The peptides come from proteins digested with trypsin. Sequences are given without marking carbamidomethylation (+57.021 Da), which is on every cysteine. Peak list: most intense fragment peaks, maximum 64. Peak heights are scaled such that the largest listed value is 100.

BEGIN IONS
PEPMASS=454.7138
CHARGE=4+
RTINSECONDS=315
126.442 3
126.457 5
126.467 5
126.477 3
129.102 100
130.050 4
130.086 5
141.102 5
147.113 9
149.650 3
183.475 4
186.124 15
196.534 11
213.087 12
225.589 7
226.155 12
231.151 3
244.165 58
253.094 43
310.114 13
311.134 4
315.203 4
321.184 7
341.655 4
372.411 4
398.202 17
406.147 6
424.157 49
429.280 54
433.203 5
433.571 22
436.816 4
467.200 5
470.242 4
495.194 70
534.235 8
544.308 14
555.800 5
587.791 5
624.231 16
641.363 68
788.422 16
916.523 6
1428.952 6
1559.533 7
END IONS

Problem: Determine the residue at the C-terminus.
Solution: Lysine [K].

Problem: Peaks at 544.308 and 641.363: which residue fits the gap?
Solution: The residue matching the gap of 97.055 is proline (P), residue mass 97.053.

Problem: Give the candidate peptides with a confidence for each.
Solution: DHGNAEEM[Oxidation]KFPDGKPK
Reliability: 0.99

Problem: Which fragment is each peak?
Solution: {"y1-H2O": 129.102, "y1-NH3": 130.086, "y1": 147.113, "int(GK)": 186.124, "int(PD)": 213.087, "y2-H2O": 226.155, "y2": 244.165, "b2": 253.094, "b3": 310.114, "y6++": 321.184, "y10+++": 398.202, "b4-H2O": 406.147, "b4": 424.157, "y4": 429.280, "a5": 467.200, "b5": 495.194, "y5": 544.308, "b6": 624.231, "y6": 641.363, "y7": 788.422, "y8": 916.523}